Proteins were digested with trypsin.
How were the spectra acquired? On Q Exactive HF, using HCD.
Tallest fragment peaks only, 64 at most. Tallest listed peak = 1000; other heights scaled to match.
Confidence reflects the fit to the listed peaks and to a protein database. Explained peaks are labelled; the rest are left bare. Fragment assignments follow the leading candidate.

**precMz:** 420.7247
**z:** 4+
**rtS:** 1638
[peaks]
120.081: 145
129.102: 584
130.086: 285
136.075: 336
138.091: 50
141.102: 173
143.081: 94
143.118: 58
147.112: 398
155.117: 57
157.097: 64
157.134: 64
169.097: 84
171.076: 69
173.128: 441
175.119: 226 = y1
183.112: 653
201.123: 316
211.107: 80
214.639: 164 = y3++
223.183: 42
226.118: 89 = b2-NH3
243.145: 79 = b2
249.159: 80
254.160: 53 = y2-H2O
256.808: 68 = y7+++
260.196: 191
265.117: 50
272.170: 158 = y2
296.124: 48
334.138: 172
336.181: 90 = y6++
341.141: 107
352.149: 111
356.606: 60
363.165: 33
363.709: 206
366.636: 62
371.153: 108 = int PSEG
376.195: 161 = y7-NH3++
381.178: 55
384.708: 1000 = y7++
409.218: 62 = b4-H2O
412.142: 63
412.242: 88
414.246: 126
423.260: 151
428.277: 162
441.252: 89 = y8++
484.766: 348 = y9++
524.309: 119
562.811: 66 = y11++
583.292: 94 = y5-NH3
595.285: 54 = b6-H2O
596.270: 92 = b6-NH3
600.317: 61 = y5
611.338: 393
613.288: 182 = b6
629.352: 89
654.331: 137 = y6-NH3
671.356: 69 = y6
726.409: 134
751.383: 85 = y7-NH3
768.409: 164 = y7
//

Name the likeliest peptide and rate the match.
KNPSEGVSLPAGDRPR (prob. 99%)

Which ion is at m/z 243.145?
m/z 243.145 is labelled b2, which refers to the first 2 residues (KN), charge 1+.